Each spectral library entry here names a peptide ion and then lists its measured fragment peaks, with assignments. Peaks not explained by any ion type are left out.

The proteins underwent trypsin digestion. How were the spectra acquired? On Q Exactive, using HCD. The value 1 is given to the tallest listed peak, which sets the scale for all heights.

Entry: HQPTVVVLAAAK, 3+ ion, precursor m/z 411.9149
[
86.097:0.71 <Imm-L/I>
101.071:0.09 <Imm-Q>
110.071:0.16 <Imm-H>
129.102:0.20 <y1-H2O>
130.086:0.10 <y1-NH3>
147.112:0.18 <y1>
200.138:0.09 <y2-H2O>
201.122:0.10 <y2-NH3>
218.149:0.12 <y2>
223.610:0.09 <b4-H2O^2>
266.123:0.41 <b2>
289.185:0.10 <y3>
360.221:0.32 <y4>
446.211:0.11 <b4-H2O>
464.221:0.09 <b4>
473.306:0.42 <y5>
500.281:1.00 <b10-NH3^2>
563.291:0.24 <b5>
572.375:0.36 <y6>
662.357:0.17 <b6>
671.437:0.12 <y7>
]
ID confidence: firm, 99%

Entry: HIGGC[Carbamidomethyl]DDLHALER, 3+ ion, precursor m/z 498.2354
[
110.071:1.00 <Imm-H>
112.087:0.02 <Imm-R-NH3>
115.050:0.02 <internal GG>
133.042:0.07 <Imm-C(cam)>
158.092:0.03 <y1-NH3>
175.118:0.20 <y1>
209.102:0.03 <internal HA>
223.154:0.79 <a2>
251.149:0.42 <b2>
275.079:0.04 <internal GGC[Carbamidomethyl]>
287.135:0.02 <y2-NH3>
290.159:0.04 <b3-H2O>
304.158:0.06 <y2>
308.170:0.02 <b3>
313.173:0.39 <y5^2>
365.191:0.02 <b4>
369.714:0.18 <y6^2>
390.105:0.03 <internal GGC[Carbamidomethyl]D>
391.090:0.02 <internal C[Carbamidomethyl]DD>
417.243:0.20 <y3>
427.228:0.08 <y7^2>
484.743:0.03 <y8^2>
488.280:0.61 <y4>
492.227:0.01 <precursor-H2O^3>
492.563:0.02 <precursor-NH3^3>
503.209:0.07 <b9^2>
525.222:0.03 <b5>
538.730:0.03 <b10^2>
556.244:0.02 <y9-NH3^2>
564.755:0.08 <y9^2>
593.266:0.10 <y10^2>
612.772:0.07 <y11-H2O^2>
621.777:0.67 <y11^2>
625.338:0.38 <y5>
640.245:0.04 <b6>
678.316:0.17 <y12^2>
727.279:0.05 <a7>
737.257:0.02 <b7-H2O>
738.420:0.10 <y6>
755.273:0.35 <b7>
840.366:0.05 <a8>
853.448:0.08 <y7>
868.356:0.14 <b8>
968.474:0.10 <y8>
1242.542:0.04 <y11>
]
ID confidence: firm, 99%